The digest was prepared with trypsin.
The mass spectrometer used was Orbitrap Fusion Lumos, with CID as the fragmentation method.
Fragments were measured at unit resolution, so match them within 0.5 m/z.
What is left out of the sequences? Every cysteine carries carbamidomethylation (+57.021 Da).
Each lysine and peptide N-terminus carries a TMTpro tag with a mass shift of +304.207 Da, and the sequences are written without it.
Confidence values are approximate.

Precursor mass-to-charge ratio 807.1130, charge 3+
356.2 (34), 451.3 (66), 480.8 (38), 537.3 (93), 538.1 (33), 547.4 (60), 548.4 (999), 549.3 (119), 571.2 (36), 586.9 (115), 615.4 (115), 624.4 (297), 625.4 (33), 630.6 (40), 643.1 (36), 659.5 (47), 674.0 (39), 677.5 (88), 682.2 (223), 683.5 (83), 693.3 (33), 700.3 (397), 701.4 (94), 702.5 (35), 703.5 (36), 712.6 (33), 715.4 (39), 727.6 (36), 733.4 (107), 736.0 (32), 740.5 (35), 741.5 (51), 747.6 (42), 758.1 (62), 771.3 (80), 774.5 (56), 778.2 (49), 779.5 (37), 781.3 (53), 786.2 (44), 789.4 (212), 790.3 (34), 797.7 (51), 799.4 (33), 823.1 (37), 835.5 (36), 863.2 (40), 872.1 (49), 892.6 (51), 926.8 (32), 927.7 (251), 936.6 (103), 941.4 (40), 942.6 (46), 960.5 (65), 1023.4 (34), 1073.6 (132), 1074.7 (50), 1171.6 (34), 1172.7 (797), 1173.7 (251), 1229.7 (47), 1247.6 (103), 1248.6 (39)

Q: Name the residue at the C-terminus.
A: Lysine, written K.

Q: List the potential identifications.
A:
1) QLIDEGIVPEEGGTEPK: confident

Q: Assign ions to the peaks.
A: y1 (451.3), b7++ (537.3), y2 (548.4), y2 M+1 (549.3), b8++ (586.9), y9-H2O++ (615.4), y9++ (624.4), b3 (659.5), y10++ (674.0), y3 (677.5), b10++ (700.3), b4 (774.5), y5 (835.5), y6 (892.6), b15-H2O++ (927.7), b15++ (936.6), b6 (960.5), b7 (1073.6), b7 M+1 (1074.7), b8 (1172.7), b8 M+1 (1173.7), y9-H2O (1229.7), y9 (1247.6), y9 M+1 (1248.6)

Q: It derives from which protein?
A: Zc3hc1 protein (Zc3hc1, B2RYM6), residues 34 to 50.

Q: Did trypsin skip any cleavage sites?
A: No, none.

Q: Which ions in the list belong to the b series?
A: b3, b4, b6, b7, b8, b10 and b15.